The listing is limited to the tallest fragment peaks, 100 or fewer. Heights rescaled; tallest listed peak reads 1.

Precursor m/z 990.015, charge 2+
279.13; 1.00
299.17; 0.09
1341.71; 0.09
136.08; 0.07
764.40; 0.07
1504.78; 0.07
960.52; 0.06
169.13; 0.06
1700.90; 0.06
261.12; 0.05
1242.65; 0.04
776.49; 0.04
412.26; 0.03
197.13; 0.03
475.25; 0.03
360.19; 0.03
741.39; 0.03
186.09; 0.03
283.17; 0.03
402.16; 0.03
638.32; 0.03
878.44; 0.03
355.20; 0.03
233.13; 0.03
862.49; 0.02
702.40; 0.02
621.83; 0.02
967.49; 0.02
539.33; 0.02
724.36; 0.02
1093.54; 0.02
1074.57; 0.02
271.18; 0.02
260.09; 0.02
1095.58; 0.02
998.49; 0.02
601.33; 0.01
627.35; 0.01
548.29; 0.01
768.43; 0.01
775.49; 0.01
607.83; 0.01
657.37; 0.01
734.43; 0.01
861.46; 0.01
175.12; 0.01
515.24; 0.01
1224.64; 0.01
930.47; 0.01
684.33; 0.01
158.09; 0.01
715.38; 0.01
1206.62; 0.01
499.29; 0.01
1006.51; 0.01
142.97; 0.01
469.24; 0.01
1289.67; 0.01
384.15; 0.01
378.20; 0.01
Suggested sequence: NALLSQNPEKFVYPVPY - almost certain
Chemical formula: C94H139N21O26
Theoretical neutral mass: 1978.0200 Da
Explained intensity: 79%
Bonds covered: 13 of 16
From protein: 55 kDa erythrocyte membrane protein (MPP1, Q00013)
Species: Homo sapiens
Neutral mass: 1978.015 Da
Stretches of unproven order: N1-A2, P8-E9, P16-Y17
Fragment matches: y2 279.13 | y3 378.20 | y4 475.25 | y5 638.32 | b2 186.09 | b3 299.17 | b4 412.26 | b5 499.29 | b6 627.35 | b7 741.39 | b9 967.49 | b10 1095.58 | b10++ 548.29 | b11 1242.65 | b11++ 621.83 | b12 1341.71 | b13 1504.78 | b15 1700.90 | y2-H2O 261.12 | y3-H2O 360.19 | b7-NH3 724.36 | b11-H2O 1224.64 | a2 158.09 | a3 271.18 | internal PV-CO 169.13 | internal PV 197.13 | internal PEK 355.20 | internal PEKFV 601.33 | internal PEKFVY 764.40 | immonium Y 136.08

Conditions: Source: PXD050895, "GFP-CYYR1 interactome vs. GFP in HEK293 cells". The sample was taken from Homo sapiens. Experimental condition: strain: HEK293; material: cell lysate; extract: GFP-Trap affinity pull-down. Protease: trypsin. For these measurements the instrument was Q Exactive HF-X and fragmentation was done by HCD.